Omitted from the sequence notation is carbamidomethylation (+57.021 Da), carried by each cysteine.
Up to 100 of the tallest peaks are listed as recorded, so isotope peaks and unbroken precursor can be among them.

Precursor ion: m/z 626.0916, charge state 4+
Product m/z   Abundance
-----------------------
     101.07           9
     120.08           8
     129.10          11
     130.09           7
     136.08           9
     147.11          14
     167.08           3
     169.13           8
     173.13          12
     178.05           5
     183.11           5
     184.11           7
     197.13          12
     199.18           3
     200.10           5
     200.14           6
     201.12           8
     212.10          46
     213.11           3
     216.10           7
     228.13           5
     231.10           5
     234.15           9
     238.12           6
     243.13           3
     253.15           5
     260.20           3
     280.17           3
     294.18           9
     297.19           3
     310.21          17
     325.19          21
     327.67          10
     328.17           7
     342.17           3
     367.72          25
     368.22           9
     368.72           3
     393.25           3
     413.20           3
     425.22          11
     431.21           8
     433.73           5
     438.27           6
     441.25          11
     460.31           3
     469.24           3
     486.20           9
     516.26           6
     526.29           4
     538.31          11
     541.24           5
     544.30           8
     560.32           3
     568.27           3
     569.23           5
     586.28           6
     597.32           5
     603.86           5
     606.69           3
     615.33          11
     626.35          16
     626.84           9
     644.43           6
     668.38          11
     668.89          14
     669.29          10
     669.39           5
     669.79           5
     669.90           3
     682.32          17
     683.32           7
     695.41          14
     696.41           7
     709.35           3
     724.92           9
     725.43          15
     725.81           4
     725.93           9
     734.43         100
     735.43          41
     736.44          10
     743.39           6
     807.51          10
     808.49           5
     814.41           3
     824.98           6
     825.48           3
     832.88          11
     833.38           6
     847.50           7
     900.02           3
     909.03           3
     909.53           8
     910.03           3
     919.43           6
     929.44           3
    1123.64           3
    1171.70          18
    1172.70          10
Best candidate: VTTELAQADSSQVPNLIPVLMFK
Conf.: high
Theoretical neutral mass: 2500.3247 Da
Bonds covered: 12 of 22
Residues the ladder does not order: V1-T2, T3-E4, A8-V13, P14-L16, P18-V19
Fragment assignments:
  101.07 imm Q
  120.08 imm F
  129.10 y1-H2O
  130.09 y1-NH3
  147.11 y1
  173.13 a2
  183.11 b2-H2O
  201.12 b2
  294.18 y2
  310.21 internal-IPV
  325.19 internal-QVP
  367.72 y6^2
  368.22 y6^2 isotope
  368.72 y6^2 2nd isotope
  413.20 b4-H2O
  425.22 y3
  431.21 b4
  438.27 internal-PNLI
  441.25 internal-PVLM
  526.29 b5-H2O
  538.31 y4
  544.30 b5
  597.32 b6-H2O
  615.33 b6
  734.43 y6
  735.43 y6 isotope
  736.44 y6 2nd isotope
  743.39 b7
  847.50 y7
  1171.70 y10
  1172.70 y10 isotope

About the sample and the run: The sample comes from Homo sapiens. Sample details: material: colorectal tissue, microdissected cells (FFPE); clinical group: adenoma. Cleaved with trypsin. Fragmented using HCD.